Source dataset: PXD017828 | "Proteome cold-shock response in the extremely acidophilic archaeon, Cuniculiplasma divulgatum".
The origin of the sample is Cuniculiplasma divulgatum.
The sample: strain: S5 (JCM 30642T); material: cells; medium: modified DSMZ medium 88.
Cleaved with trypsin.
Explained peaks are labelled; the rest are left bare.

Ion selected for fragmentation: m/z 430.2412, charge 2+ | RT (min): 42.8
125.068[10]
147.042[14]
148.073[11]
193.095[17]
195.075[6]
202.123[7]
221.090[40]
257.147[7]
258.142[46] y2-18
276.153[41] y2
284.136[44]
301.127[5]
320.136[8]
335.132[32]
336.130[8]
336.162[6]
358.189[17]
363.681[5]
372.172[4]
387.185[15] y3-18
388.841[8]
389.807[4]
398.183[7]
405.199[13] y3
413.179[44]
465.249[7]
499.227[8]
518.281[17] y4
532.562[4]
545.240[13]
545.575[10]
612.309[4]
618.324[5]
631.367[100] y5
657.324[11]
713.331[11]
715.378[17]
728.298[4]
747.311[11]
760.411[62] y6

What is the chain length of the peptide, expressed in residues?
7 residues in total.

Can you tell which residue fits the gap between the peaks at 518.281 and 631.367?
The distance between the peaks is 113.086, which fits the residue mass of leucine or isoleucine (L/I), 113.084.

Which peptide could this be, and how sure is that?
VELLEEK
Assignment confidence: 0.99

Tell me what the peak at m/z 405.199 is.
That's y3 at m/z 405.199, in other words the last 3 residues (EEK), charge 1+.

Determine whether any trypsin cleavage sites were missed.
Zero.

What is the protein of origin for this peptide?
2-aminoadipate transaminase (CSP5_0530, A0A1N5TC93), residues 152 to 158; number of other genes with the same peptide: 1.